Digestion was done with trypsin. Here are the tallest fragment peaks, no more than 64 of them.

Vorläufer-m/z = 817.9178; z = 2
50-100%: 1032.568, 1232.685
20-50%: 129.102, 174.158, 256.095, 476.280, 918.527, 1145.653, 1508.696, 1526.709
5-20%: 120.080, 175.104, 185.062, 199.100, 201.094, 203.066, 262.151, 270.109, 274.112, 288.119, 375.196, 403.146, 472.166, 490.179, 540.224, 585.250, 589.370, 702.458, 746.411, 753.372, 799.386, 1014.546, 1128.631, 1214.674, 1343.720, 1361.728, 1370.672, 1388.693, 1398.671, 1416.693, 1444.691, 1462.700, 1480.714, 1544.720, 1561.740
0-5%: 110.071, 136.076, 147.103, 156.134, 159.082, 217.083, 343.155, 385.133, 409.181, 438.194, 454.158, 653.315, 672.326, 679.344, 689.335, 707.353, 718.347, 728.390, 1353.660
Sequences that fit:
* DSAESINTDIITLSR 0.99
Mods: none; Elemental formula: C67H115N19O28; Theoretical neutral mass: 1633.8159 Da; Share of listed intensity explained: 48%; Cleavages seen: 9 of 14; Neutral mass: 1633.821 Da
Assignments:
y2+: 262.151
y4+: 476.280
y5+: 589.370
y8+: 918.527
y9+: 1032.568
y10+: 1145.653
y11+: 1232.685
y12+: 1361.728
b2+: 203.066
b4+: 403.146
b5+: 490.179
y10-NH3+: 1128.631
y11-H2O+: 1214.674
y12-H2O+: 1343.720
b3-H2O+: 256.095
b4-H2O+: 385.133
b5-H2O+: 472.166
b6-H2O+: 585.250
internal ES: 217.083
internal SAE-H2O: 270.109
internal SAE: 288.119